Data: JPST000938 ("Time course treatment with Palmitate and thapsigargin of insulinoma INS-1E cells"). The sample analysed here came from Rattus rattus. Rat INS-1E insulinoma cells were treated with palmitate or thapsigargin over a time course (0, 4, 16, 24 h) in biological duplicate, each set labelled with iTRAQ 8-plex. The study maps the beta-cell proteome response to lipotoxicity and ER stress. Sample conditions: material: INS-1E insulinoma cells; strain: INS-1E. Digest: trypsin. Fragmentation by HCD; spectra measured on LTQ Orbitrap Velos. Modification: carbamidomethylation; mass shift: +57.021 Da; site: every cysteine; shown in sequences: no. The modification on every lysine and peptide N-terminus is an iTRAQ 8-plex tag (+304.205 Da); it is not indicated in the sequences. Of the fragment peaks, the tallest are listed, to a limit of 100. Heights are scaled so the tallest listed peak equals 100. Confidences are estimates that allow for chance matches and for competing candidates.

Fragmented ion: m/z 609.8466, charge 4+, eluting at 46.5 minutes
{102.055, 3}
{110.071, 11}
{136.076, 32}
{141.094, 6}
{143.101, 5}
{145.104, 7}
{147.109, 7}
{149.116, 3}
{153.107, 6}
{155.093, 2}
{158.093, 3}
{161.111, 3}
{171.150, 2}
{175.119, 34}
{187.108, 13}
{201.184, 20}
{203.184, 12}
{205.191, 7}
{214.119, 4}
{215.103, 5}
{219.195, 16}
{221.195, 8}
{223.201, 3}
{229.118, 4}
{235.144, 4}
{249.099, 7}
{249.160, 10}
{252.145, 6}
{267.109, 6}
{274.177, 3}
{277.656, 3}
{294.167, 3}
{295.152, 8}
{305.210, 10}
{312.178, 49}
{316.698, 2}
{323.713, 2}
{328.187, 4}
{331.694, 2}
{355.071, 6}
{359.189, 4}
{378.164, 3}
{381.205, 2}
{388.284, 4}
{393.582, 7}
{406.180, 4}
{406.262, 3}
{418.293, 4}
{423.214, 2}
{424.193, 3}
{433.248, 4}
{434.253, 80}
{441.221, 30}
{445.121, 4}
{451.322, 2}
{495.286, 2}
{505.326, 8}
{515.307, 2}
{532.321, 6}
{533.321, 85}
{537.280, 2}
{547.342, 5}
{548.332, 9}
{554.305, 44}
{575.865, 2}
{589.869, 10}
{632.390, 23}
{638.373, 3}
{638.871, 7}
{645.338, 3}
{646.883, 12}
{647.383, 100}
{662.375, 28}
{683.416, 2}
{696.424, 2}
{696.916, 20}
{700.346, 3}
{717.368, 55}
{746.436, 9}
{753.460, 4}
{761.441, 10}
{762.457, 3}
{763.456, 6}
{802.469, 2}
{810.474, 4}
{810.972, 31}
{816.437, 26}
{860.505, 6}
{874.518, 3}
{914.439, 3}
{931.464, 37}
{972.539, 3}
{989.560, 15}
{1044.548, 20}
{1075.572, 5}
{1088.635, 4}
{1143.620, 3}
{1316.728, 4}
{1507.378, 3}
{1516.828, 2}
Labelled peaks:
ion	m/z
b6++	647.383
b2	533.321
b1	434.253
y5	717.368
y2	312.178
y4	554.305
y7	931.464
y1	175.119
imm Y	136.076
b9++	810.972
y3	441.221
internal NKD	662.375
y6	816.437
b3	632.390
b7++	696.916
y8	1044.548
internal DV-CO	187.108
imm H	110.071
internal VNKD	761.441
cleaved tag	305.210
b5++	589.869
b4	746.436
internal KD	548.332
a2	505.326
y2-NH3	295.152
b6-NH3++	638.871
internal EH-H2O	249.099
b10++	860.505
internal EH	267.109
internal DV	215.103
b8++	753.460
internal DVL	328.187
internal LD	229.118
y5++	359.189
internal VN	214.119
y1-NH3	158.093
y3-NH3	424.193
y2-H2O	294.167
y4++	277.656
y5-NH3	700.346
a1	406.262
y9	1143.620
imm E	102.055
y7-NH3	914.439
b6-H2O++	638.373
internal VNKD 13C	762.457
internal DVY	378.164
y3-H2O	423.214
b9-NH3++	802.469
y4-NH3	537.280
b2-H2O	515.307
Candidate sequences:
- EVVNKDVLDVYIEHR [99%]
Mods: only the fixed ones | Molecular formula: C95[13C]14H178N28[15N]2O32 | Explained intensity: 77% | Cleavages seen: 14 of 14 | Protein match: DNA replication licensing factor MCM7 (Mcm7, A6KSS8) | Precursor neutral mass: 2435.357 Da | Order not fixed by the main ion series: none